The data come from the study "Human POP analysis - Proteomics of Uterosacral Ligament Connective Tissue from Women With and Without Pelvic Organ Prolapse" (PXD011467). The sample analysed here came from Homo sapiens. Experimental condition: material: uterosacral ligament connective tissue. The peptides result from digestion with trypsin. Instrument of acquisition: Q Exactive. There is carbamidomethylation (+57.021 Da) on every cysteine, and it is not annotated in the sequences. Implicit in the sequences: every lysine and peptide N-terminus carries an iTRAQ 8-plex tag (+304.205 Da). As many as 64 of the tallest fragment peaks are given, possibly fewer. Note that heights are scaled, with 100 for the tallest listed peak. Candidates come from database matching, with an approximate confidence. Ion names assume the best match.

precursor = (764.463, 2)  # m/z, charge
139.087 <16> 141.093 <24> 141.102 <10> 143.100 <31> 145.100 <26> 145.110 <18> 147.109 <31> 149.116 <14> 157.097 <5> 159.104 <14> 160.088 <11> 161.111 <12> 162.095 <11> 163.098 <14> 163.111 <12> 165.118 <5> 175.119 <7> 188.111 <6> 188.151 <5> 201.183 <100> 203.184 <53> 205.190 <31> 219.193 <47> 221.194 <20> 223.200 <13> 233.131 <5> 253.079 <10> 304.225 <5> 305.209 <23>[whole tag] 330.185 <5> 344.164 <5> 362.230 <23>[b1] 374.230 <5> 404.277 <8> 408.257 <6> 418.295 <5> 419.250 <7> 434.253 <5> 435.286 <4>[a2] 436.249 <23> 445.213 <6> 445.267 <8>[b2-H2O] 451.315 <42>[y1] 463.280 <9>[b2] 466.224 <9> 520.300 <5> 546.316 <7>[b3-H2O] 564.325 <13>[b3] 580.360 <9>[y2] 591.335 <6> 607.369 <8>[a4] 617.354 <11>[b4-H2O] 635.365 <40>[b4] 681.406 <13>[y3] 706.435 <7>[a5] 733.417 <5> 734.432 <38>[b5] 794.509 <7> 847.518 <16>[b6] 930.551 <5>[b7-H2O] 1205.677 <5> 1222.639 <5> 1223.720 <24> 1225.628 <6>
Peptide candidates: {"GTTAVLTEK": "99%"}
Share of listed intensity explained: 28% | Protein: Proteasome subunit beta type-7 (PSMB7, Q99436) | Species: Homo sapiens | Stretches of unproven order: none